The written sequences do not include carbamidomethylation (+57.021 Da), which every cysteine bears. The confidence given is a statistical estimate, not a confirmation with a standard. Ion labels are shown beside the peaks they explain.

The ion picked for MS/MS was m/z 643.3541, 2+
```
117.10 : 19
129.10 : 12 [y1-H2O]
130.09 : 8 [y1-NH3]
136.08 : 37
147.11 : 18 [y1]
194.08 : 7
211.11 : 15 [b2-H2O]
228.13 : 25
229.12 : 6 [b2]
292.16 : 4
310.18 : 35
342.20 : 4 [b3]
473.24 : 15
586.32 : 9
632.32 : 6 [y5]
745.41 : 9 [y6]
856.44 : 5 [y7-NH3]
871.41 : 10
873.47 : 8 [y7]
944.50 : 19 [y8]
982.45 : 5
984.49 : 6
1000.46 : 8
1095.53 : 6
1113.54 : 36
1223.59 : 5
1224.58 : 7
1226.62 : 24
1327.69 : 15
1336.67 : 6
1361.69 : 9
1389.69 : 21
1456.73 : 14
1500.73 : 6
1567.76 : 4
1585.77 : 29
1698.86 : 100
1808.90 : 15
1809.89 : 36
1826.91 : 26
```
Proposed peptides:
- LDIAQLEENLK | high
Elemental formula: C56H96N14O20
Calculated monoisotopic mass: 1284.6925 Da
Explained intensity: 17%
Cleavages seen: 6 of 10
Observed mass: 1284.694 Da
Residues the ladder does not order: L1-D2, E7-L10

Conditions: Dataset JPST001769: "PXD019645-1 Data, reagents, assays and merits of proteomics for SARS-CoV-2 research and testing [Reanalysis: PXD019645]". Enzyme used for proteolysis: trypsin. MS used: Orbitrap Fusion Lumos.